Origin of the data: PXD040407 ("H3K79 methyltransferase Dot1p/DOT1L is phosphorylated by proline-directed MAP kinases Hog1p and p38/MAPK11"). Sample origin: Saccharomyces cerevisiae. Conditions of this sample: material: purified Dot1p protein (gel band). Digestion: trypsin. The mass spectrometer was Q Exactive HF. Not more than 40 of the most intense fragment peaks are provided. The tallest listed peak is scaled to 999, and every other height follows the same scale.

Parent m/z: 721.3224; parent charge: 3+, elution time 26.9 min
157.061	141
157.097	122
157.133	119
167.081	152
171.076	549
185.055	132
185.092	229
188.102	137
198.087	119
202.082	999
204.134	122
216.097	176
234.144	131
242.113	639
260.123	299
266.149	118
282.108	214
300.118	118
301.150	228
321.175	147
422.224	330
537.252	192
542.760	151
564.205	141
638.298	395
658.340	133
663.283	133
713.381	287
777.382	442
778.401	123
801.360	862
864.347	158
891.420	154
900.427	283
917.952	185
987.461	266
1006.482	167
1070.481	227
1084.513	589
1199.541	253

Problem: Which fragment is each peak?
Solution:
  234.144 y2
  321.175 y3
  422.224 y4
  537.252 y5
  638.298 y6
  801.360 y7
  900.427 y8
  987.461 y9
  1084.513 y10
  542.760 y10²⁺
  1199.541 y11
  202.082 b2
  301.150 b3
  864.347 b9
  260.123 y5-H2O²⁺
  185.055 b2-NH3
  157.097 internal PS-CO
  167.081 internal PS-H2O
  185.092 internal PS
  282.108 internal DPS-H2O
  300.118 internal DPS

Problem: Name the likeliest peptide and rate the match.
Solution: SNVSSGM(ox)NAVDPSVYTDTSSK (high, 99%)

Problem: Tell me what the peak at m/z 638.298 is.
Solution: m/z: 638.298 | Ion: y6 | Description: the last 6 residues (TDTSSK), charge 1+

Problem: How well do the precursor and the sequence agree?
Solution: The computed m/z is 721.3233; the error is therefore -1.3 ppm.